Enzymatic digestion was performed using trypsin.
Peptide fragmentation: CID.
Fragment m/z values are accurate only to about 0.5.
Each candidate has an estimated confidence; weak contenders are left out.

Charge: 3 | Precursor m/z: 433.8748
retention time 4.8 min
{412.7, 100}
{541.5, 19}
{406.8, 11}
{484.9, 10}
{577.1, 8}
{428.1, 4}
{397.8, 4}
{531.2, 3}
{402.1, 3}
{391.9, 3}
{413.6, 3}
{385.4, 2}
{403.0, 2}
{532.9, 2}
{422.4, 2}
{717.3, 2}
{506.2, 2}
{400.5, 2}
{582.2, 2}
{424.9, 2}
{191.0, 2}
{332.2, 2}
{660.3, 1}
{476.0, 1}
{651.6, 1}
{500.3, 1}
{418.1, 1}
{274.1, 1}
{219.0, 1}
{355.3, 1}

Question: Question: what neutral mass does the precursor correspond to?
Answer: 1298.603 Da; that is (m/z − 1.00728) times 3.

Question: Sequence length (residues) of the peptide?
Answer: It contains 11 residues.

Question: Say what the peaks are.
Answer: 402.1 (y3+); 531.2 (y4+); 660.3 (y5+); 717.3 (y6+); 484.9 (y8++); 541.5 (y9++); 219.0 (b2+)

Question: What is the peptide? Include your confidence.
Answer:
#1 M[Oxidation]ALNHGEEQVR (prob. 99%)

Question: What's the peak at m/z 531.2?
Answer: The signal at m/z 531.2 is annotated y4+: the last 4 residues (EQVR), charge 1+.

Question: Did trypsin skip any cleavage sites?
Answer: No.

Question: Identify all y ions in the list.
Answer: y3, y4, y5, y6, y8 and y9.

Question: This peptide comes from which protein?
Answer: Bisphosphoglycerate mutase (BPGM, P07738, Homo sapiens), residues 103 to 113; the same sequence is also encoded elsewhere (other genes: 1).